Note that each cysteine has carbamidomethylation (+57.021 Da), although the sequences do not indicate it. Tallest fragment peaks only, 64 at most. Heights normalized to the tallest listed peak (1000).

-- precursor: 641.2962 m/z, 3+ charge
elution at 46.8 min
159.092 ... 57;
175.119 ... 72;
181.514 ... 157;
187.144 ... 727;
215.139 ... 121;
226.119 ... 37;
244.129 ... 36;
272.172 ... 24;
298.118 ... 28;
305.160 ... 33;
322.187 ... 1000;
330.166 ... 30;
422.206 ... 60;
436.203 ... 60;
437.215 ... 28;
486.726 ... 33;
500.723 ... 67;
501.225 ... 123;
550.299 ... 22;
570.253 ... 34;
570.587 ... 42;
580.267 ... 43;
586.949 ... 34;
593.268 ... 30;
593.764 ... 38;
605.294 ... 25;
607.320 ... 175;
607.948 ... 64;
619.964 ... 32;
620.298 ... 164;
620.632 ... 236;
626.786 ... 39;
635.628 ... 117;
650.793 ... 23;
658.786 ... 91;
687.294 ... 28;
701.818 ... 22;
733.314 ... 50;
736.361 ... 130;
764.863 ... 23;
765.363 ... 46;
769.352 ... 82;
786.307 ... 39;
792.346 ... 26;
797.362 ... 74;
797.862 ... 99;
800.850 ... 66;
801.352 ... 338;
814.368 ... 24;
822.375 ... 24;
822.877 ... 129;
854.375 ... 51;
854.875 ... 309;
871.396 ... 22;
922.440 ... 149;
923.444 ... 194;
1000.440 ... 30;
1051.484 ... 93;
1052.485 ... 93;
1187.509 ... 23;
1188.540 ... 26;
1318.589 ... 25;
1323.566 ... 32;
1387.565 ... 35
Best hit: TLDKM(ox)EHEWEGLDFR 0.99
Modified residues: oxidation on M5; Chemical formula: C84H124N22O28S; Precursor error: -0.4 ppm; Matched intensity: 52%; Bond coverage: 12 of 14; Species: Chlamydomonas reinhardtii; Residues the ladder does not order: T1-L2, K4-M5
Ion assignments: y1 +R = 175.119, y2 +F = 322.187, y3 +D = 437.215, y4 +L = 550.299, y5 +G = 607.320, y6 +E = 736.361, y7 +W = 922.440, y8 +E = 1051.484, y9 +H = 1188.540, y13 2+ = 854.375, b2 +TL = 215.139, b3 +D = 330.166, b5 +KM(ox) = 605.294, b7 +EH = 871.396, b7 2+ = 436.203, b8 +E = 1000.440, b8 2+ = 500.723, b9 2+ +W = 593.764, b13 2+ = 800.850, y2-NH3 = 305.160, y13-CH4SO 2+ = 822.375, a2 = 187.144, parent-CH4SO 3+ = 619.964, DK internal = 244.129, W immonium = 159.092, y8 isotope = 1052.485

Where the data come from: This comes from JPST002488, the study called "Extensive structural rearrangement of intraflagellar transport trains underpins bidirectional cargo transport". Sample origin: Chlamydomonas reinhardtii. Experimental condition: strain: CC-4422 (dhc1b-3, mt+); genotype: dhc1b-3 temperature-sensitive dynein-2 heavy chain mutant; material: cilia; treatment: 34 °C for 10 hours, in situ DSSO cross-linking; medium: Tris-acetate-phosphate (TAP); extract: DSSO cross-linked peptides, size exclusion chromatography fraction; fraction: SEC B12. Proteolytic enzyme: trypsin. The mass spectrometer used for acquisition was Orbitrap Eclipse.